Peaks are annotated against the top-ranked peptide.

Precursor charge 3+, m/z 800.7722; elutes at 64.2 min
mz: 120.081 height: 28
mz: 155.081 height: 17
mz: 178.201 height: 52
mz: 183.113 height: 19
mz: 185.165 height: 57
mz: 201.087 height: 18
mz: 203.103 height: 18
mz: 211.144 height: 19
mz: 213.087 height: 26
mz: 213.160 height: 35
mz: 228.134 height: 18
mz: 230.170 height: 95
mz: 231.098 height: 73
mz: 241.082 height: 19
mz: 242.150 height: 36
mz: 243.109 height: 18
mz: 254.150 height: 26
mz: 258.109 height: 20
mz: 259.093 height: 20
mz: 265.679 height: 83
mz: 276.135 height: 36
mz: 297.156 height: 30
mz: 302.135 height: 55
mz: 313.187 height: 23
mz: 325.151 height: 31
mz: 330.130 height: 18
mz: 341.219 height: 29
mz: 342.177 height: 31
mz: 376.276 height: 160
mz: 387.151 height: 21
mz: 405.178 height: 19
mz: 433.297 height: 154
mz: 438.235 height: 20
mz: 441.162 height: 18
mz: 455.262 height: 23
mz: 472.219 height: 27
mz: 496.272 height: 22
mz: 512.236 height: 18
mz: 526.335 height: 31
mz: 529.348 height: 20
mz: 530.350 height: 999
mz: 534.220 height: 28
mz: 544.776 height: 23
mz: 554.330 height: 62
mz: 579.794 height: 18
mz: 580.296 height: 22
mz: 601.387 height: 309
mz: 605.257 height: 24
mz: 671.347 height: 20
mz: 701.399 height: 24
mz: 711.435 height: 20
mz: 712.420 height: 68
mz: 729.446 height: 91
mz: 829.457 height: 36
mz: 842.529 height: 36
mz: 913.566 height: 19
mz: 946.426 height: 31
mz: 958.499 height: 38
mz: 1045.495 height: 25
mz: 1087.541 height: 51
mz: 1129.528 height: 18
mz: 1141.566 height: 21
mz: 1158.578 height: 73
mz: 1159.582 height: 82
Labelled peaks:
376.276 y1
433.297 y2
530.350 y3
265.679 y3++
601.387 y4
729.446 y5
842.529 y6
913.566 y7
213.160 b2
341.219 b3
455.262 b5
554.330 b6
701.399 b7
829.457 b8
958.499 b9
1087.541 b10
1158.578 b11
712.420 y5-NH3
438.235 b5-NH3
185.165 a2
526.335 a6
155.081 int PG
201.087 int EA
203.103 int TE-CO
213.087 int TE-H2O
228.134 int VQ
231.098 int TE
241.082 int EE-H2O
242.150 int LQ
243.109 int QGG
258.109 int QE
259.093 int EE
276.135 int FQ
297.156 int QAP
302.135 int TEA
313.187 int ALQ
330.130 int EEA
342.177 int VQGG
387.151 int QEE
405.178 int FQE
534.220 int FQEE
120.081 imm. F
230.170 whole tag
1159.582 b11 M+1
Peptide candidates:
- LVQGGVFQEEAVTEALQAPGK[+229.1629] (99%)
Monoisotopic mass: 2399.2899 Da | Intensity explained: 87% | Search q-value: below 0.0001 | Protein's organism: Mus musculus | Neutral mass: 2399.295 Da

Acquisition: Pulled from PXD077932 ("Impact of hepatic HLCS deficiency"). Sampled organism(s): Mus musculus. Digestion of the proteins employed trypsin. Instrument used: Orbitrap Fusion Lumos. Fragmentation used: HCD.